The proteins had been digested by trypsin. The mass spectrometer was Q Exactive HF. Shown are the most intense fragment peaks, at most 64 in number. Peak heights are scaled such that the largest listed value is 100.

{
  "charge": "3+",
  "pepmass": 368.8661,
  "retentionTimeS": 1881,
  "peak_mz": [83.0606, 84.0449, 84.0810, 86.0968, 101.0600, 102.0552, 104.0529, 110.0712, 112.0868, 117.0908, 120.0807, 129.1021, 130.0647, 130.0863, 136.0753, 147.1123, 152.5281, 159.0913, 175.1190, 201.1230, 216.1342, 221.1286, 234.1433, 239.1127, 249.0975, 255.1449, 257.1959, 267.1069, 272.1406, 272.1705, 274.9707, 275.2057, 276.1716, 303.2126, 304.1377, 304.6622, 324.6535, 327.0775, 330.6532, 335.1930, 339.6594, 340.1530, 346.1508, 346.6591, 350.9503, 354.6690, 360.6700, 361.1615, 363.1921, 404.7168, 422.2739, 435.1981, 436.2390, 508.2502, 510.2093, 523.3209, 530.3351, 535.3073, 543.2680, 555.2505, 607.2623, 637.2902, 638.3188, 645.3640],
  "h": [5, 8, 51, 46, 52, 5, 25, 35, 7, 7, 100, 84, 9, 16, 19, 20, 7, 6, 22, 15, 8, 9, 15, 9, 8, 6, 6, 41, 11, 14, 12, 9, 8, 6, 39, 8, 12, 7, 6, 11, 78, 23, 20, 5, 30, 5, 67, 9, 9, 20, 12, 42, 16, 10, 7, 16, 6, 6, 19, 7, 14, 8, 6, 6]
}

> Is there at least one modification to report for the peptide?
Modifications to report: none.

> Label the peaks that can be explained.
147.1123: y1, 275.2057: y2, 422.2739: y3, 523.3209: y4, 267.1069: b2, 435.1981: b4, 129.1021: y1-H2O, 130.0863: y1-NH3, 257.1959: y2-H2O, 249.0975: b2-H2O, 346.1508: b3-H2O, 239.1127: a2, 363.1921: p-NH3^3+, 84.0449: Imm-E-H2O, 84.0810: Imm-K-NH3, 102.0552: Imm-E, 110.0712: Imm-H, 120.0807: Imm-F

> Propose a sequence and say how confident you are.
HEPAFTFKK (very strong, 99%)

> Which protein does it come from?
RNA 2',3'-cyclic phosphodiesterase (BATR1942_12785, A0ABN3ZGZ5), residues 28 to 36.

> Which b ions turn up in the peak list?
b2 and b4.

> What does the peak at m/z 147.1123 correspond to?
The identity of the m/z 147.1123 peak is y1: the last residue (K), charge 1+.